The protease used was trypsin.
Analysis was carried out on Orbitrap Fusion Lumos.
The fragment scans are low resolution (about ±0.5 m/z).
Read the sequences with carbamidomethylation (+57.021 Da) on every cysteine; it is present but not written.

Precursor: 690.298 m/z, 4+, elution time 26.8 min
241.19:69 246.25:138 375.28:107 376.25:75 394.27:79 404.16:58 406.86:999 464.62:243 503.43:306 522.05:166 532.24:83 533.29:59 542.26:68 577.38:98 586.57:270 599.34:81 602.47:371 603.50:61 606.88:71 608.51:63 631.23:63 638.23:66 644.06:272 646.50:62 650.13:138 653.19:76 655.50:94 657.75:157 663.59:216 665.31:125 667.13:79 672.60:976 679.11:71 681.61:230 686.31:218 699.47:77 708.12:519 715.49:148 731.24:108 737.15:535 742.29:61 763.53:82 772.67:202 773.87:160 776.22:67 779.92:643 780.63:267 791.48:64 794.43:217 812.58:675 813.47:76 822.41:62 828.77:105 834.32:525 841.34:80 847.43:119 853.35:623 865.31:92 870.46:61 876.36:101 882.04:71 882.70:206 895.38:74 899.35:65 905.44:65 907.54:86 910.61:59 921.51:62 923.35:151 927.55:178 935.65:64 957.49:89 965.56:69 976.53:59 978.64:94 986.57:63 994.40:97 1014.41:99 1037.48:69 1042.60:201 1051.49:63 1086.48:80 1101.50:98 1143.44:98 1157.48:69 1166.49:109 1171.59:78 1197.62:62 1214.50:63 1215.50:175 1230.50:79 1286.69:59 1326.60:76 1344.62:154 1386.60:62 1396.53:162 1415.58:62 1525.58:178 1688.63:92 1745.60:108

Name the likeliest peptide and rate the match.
{"GGSGYEYRDDDEAGDEDDPLVKEAR": "very strong"}

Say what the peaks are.
| m/z | ion |
|---|---|
| 246.25 | y2+ |
| 375.28 | y3+ |
| 503.43 | y4+ |
| 602.47 | y5+ |
| 715.49 | y6+ |
| 812.58 | y7+ |
| 406.86 | y7++ |
| 927.55 | y8+ |
| 464.62 | y8++ |
| 1042.60 | y9+ |
| 522.05 | y9++ |
| 1171.59 | y10+ |
| 1286.69 | y11+ |
| 644.06 | y11++ |
| 672.60 | y12++ |
| 708.12 | y13++ |
| 772.67 | y14++ |
| 779.92 | y20+++ |
| 834.32 | y21+++ |
| 870.46 | b8+ |
| 1215.50 | b11+ |
| 608.51 | b11++ |
| 1344.62 | b12+ |
| 1415.58 | b13+ |
| 794.43 | b15++ |
| 910.61 | y8-NH3+ |
| 763.53 | y14-H2O++ |
| 241.19 | b4-H2O+ |
| 404.16 | b5-H2O+ |
| 907.54 | b17-H2O++ |
| 394.27 | a5+ |
| 957.49 | a9+ |
| 737.15 | b14++ or y19+++ |
| 853.35 | y22+++ or b8-NH3+ |
| 603.50 | y5+ 13C |
| 813.47 | y7+ 13C |

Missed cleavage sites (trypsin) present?
2, on the C-terminal side of R8 and K22.

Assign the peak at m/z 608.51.
At m/z 608.51 the ion is b11++, which denotes the first 11 residues (GGSGYEYRDDD), charge 2+.

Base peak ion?
The ion observed at m/z 406.86 is y7++. It represents the last 7 residues (PLVKEAR), charge 2+.